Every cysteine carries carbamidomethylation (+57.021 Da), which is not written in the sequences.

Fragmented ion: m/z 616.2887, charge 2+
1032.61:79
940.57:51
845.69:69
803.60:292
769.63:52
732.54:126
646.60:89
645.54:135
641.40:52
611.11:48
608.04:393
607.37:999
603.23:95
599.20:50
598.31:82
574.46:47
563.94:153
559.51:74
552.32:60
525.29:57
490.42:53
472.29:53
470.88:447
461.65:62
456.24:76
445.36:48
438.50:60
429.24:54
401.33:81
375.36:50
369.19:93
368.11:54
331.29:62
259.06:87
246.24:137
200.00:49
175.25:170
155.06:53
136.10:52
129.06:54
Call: AGYHAEIDEAR
Certainty: secure, 99%
Formula: C52H78N16O19
Calculated monoisotopic mass: 1230.5629 Da
Precursor error: -0.1 ppm
Cleavages seen: 9 of 10
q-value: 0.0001
Protein's organism: Methylorubrum extorquens
Interpreted peaks:
1032.61:79 [none]
940.57:51 [y8]
845.69:69 [none]
803.60:292 [y7]
769.63:52 [none]
732.54:126 [y6]
646.60:89 [none]
645.54:135 [none]
641.40:52 [none]
611.11:48 [none]
608.04:393 [none]
607.37:999 [precursor-18(2+)]
603.23:95 [y5]
599.20:50 [none]
598.31:82 [none]
574.46:47 [none]
563.94:153 [none]
559.51:74 [none]
552.32:60 [y9(2+)]
525.29:57 [none]
490.42:53 [y4]
472.29:53 [none]
470.88:447 [y8(2+)]
461.65:62 [none]
456.24:76 [none]
445.36:48 [none]
438.50:60 [none]
429.24:54 [b4]
401.33:81 [a4]
375.36:50 [y3]
369.19:93 [none]
368.11:54 [none]
331.29:62 [none]
259.06:87 [none]
246.24:137 [y2]
200.00:49 [none]
175.25:170 [y1]
155.06:53 [none]
136.10:52 [imm(Y)]
129.06:54 [b2]

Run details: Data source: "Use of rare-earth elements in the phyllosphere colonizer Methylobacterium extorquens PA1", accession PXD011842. This sample is of Methylorubrum extorquens PA1 origin. Sample conditions: strain: PA1; material: bacterial cells. The proteins were cleaved with trypsin. MS instrument: Orbitrap Fusion | fragmentation: HCD. MS2 resolution: low (0.5 m/z tolerance).